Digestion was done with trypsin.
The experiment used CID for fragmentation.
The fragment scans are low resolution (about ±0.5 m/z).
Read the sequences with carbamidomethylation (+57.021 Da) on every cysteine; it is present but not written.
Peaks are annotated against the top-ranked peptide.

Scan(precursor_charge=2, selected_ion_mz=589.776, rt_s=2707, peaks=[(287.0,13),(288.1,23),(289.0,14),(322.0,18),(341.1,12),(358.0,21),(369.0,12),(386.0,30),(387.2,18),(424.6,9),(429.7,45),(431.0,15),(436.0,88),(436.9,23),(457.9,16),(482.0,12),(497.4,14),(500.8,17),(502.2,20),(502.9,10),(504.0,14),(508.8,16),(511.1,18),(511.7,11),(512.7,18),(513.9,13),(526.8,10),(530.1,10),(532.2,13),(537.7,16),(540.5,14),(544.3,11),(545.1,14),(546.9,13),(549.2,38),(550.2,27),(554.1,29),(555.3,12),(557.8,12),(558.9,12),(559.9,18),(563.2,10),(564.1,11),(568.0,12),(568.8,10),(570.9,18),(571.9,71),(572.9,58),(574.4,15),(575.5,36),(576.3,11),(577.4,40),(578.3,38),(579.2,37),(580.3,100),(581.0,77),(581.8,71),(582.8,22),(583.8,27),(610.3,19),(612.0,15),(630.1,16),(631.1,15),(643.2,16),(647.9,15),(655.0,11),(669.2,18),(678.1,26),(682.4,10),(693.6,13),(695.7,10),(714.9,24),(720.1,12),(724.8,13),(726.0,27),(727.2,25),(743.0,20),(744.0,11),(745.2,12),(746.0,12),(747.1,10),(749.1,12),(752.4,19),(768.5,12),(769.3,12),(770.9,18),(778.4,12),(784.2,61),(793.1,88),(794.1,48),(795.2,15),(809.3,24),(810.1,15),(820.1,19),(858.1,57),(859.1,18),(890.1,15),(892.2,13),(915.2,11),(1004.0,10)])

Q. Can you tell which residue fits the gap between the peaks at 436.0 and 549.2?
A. The distance between the peaks is 113.2, which fits the residue mass of leucine or isoleucine (L/I), 113.1.

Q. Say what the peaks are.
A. 436.0 = y(3)+, 549.2 = y(4)+, 678.1 = y(5)+, 793.1 = y(6)+, 892.2 = y(7)+, 287.0 = b(3)+, 386.0 = b(4)+, 630.1 = b(6)+, 890.1 = b(8)+, 369.0 = b(4)-NH3+, 358.0 = a(4)+, 580.3 = parent-H2O++, 436.9 = y(3)+ isotope, 794.1 = y(6)+ isotope

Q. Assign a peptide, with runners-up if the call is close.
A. GNDVDEIFNR [0.99]

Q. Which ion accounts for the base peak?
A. At m/z 580.3 the ion is parent-H2O++, which denotes the whole peptide after loss of water.

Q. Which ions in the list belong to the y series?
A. y3, y4, y5, y6 and y7.

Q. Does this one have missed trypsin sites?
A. Missed sites: 0.

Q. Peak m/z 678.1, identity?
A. m/z 678.1 is identified as y(5)+, representing the last 5 residues (EIFNR), charge 1+.